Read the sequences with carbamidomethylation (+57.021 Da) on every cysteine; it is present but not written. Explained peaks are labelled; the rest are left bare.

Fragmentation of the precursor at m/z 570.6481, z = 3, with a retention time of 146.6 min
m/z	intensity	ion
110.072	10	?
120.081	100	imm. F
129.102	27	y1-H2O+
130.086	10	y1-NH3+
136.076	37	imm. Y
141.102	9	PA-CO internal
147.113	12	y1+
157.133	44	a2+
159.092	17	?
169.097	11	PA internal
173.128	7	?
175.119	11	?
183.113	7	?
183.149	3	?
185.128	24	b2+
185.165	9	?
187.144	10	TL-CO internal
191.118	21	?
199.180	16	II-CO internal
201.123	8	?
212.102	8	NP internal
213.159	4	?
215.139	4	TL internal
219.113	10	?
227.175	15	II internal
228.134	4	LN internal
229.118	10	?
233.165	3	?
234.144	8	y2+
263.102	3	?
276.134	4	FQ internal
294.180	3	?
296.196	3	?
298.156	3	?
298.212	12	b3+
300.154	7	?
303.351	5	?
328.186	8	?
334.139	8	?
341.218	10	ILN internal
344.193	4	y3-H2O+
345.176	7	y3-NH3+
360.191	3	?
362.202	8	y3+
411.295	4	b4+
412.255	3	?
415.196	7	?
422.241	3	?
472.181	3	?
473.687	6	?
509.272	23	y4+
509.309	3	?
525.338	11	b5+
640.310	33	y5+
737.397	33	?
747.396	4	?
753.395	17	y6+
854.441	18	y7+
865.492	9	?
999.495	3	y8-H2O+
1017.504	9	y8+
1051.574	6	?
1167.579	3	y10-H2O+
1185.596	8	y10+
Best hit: AIILNPAYTLMFQSK
P(correct): 99%
Modified residues: none
Molecular formula: C80H128N18O21S
Intensity explained: 68%
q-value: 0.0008
Order not fixed by the main ion series: A1-I2, P6-A7

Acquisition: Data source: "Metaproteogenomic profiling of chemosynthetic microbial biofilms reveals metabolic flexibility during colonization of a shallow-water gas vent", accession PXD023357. Sample conditions: organism: microbial mat metagenome (Epsilon- and Gammaproteobacteria); material: filamentous microbial biofilm; setting: shallow-water marine gas vent, about 3 m depth; extract: total protein, Laemmli buffer and urea, in-gel trypsin digest; method: label-free nanoLC-MS/MS, C18, Q Exactive HF, data-dependent acquisition. Proteins were subjected to digestion with trypsin.